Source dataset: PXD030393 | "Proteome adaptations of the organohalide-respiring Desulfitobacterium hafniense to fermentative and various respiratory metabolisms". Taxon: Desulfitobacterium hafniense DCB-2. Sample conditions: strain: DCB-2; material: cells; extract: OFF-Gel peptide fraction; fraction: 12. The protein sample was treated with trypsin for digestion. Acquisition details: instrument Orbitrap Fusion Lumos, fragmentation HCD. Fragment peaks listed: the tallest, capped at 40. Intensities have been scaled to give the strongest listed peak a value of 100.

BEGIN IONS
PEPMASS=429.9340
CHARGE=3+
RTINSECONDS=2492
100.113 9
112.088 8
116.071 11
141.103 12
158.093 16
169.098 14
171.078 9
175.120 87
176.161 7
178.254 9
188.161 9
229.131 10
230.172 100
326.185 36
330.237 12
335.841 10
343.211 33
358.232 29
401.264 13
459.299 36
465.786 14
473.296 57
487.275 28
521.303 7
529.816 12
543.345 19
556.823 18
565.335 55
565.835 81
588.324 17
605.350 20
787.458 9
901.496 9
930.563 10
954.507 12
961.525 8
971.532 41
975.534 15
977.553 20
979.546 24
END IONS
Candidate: (+229.16)-QETK(+229.16)PAR
Confidence: 99%
Lower-ranked matches: none close
Modifications: a TMT 6/10/11-plex tag on the N-terminus and a TMT 6/10/11-plex tag on K4
Chemical formula: C50[13C]8H100N14[15N]2O16
Backbone bonds with an ion: 5 of 6
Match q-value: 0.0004
Neutral mass: 1286.780 Da
Order not shown by the fragments: P5-A6
Matched peaks: y1+ = 175.12; y3+ = 343.21; y5++ = 401.26; y6+ = 930.56; y6++ = 465.79; b1+ = 358.23; b2+ = 487.28; b3+ = 588.32; b4++ = 473.30; y1-NH3+ = 158.09; y2-NH3+ = 229.13; y3-NH3+ = 326.19; a1+ = 330.24; immonium R-NH3 = 112.09; whole tag = 230.17